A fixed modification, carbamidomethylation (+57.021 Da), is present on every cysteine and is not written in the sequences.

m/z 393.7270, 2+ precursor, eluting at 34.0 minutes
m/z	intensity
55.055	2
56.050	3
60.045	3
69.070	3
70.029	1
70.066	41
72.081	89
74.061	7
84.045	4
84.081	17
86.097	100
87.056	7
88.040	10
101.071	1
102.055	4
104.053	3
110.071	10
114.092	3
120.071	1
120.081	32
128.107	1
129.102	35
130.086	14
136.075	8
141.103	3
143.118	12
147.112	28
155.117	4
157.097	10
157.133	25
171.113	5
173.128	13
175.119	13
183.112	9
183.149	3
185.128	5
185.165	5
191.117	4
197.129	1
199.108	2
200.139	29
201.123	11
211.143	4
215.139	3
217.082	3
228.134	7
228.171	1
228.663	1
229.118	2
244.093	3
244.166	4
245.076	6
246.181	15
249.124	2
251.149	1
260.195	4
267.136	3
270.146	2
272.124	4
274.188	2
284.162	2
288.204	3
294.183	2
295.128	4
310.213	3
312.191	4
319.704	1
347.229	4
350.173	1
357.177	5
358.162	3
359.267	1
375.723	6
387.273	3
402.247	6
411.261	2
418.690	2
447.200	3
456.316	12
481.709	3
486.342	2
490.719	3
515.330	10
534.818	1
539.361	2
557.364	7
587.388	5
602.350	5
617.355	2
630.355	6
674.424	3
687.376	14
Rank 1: VGDLNLR - near certain, 99%
Mass error: -0.1 ppm
Cleavages seen: 6 of 6
Residues the ladder does not order: none
Assignments: 175.12 y1, 288.20 y2, 402.25 y3, 515.33 y4, 630.36 y5, 687.38 y6, 157.10 b2, 272.12 b3, 129.10 a2, 72.08 Imm-V, 86.10 Imm-L/I, 87.06 Imm-N, 88.04 Imm-D
Likely co-fragmented peptide: ISTVIVR, charge 2, m/z 394.26; its peaks: 201.12 b2, 274.19 y2, 387.27 y3, 486.34 y4, 587.39 y5, 674.42 y6

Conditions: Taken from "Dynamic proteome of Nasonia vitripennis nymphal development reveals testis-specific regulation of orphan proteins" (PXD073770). The sample was sourced from Nasonia vitripennis. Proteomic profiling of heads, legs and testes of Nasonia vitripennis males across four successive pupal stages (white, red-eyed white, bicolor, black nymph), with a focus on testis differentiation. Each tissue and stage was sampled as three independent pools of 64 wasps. Proteolytic enzyme: trypsin. Acquired on Q Exactive HF.